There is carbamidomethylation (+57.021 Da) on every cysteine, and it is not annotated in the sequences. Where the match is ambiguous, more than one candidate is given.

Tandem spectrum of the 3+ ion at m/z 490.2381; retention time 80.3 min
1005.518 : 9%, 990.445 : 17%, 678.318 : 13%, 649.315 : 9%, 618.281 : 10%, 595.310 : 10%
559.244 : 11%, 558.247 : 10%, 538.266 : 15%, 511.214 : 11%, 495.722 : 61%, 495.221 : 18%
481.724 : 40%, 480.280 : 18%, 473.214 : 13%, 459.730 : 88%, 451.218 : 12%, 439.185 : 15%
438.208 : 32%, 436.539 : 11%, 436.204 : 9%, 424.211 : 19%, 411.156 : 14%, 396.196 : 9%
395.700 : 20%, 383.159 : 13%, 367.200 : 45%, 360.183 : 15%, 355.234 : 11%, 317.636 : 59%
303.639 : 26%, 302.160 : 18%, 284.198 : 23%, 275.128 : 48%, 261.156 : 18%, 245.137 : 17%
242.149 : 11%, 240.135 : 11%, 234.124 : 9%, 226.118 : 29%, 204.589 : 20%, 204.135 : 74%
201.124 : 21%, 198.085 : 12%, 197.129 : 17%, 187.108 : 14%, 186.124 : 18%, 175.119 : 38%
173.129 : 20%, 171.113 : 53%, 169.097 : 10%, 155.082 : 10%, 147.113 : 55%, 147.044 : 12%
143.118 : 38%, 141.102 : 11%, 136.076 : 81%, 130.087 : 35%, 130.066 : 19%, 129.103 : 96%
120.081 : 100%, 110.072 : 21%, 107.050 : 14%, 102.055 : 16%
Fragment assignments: 129.103 y1-H2O, 136.076 Imm-Y, 204.135 y2, 147.113 y1, 171.113 b2, 367.200 y3, 143.118 a2, 130.087 y1-NH3, 284.198 b3, 186.124 y2-H2O, 480.280 y4, 187.108 y2-NH3, 678.318 y12 2+, 242.149 int(GLA), 355.234 b4
Peptide: LGLAPQIQDLYGK with an iron(III) ion in place of three protons (+52.911 Da); the site is not settled (90%)
Source protein: Ras GTPase-activating-like protein IQGAP1 (IQGAP1, P46940); Residues: 162-174; Taxon: Homo sapiens

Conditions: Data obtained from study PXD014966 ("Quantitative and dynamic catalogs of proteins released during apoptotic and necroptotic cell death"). The sample was sourced from Homo sapiens. The sample: time: 7 h; method: label-free. Enzyme used for proteolysis: trypsin. Note that fragmentation was by HCD.